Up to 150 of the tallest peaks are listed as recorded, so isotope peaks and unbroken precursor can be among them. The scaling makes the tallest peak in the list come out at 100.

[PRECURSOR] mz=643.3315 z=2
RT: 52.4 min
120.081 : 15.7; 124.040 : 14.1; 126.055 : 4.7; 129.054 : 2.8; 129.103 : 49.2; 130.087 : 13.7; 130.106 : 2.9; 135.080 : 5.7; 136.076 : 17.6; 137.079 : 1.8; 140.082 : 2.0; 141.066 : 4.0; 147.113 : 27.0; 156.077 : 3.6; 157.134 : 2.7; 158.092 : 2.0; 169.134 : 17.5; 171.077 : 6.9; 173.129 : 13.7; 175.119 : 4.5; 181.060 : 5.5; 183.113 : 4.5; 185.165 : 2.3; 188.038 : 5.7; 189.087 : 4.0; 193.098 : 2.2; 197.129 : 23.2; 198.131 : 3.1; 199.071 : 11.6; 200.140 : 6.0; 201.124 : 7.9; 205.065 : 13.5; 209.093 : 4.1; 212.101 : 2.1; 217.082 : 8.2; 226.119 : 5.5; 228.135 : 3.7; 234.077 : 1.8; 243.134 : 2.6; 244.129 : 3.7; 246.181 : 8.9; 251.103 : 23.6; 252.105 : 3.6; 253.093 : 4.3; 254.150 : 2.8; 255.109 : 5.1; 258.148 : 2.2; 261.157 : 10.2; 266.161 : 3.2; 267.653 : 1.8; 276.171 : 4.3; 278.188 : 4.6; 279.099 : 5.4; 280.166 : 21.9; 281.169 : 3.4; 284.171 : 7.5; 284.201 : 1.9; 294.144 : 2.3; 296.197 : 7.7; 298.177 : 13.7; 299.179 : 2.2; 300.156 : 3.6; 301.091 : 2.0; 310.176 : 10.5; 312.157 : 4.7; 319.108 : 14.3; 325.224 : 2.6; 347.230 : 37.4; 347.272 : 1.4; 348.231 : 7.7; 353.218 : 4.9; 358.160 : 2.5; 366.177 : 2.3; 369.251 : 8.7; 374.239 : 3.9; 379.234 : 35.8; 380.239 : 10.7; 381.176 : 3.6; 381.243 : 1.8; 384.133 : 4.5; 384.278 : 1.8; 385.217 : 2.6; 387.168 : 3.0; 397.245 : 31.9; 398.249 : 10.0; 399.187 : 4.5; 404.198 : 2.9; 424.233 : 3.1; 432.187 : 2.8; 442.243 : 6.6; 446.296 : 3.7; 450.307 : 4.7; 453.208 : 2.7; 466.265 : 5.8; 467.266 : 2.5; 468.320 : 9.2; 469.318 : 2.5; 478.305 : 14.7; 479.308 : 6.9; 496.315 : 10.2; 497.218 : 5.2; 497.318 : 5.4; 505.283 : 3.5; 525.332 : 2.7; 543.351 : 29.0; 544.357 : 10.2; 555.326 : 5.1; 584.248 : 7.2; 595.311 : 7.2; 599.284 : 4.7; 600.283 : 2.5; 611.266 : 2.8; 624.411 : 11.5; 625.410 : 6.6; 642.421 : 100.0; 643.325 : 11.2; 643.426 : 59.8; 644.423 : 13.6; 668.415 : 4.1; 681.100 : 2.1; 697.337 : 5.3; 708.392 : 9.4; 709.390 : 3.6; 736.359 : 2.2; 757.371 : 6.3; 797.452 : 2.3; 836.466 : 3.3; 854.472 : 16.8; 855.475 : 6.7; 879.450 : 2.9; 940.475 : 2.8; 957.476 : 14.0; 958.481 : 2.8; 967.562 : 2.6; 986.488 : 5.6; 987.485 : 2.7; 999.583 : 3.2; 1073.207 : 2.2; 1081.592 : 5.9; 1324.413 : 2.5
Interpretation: GM[Oxidation]NLGELLGTHK, secure
Modifications: oxidation on M2
Precursor error: -0.9 ppm
Intensity explained: 18%
Backbone bonds with an ion: 10 of 11
Precursor neutral mass: 1284.648 Da
What each peak is:
129.103 y_1-H2O+
130.087 y_1-NH3+
130.106 y_1-H2O+ M+1
141.066 b_2-CH4SO+
147.113 y_1+
205.065 b_2+
255.109 b_3-CH4SO+
266.161 y_2-H2O+
284.171 y_2+
319.108 b_3+
385.217 y_3+
404.198 a_4+
424.233 y_4-H2O+
432.187 b_4+
442.243 y_4+
555.326 y_5+
668.415 y_6+
797.452 y_7+
836.466 y_8-H2O+
854.472 y_8+
855.475 y_8+ M+1
967.562 y_9+
1081.592 y_10+

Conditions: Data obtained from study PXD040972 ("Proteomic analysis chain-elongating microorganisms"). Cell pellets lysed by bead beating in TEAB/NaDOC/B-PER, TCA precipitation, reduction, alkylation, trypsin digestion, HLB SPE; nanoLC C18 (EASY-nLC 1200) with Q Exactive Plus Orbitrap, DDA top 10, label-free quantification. Enzyme used for proteolysis: trypsin. Fragmentation was done with HCD.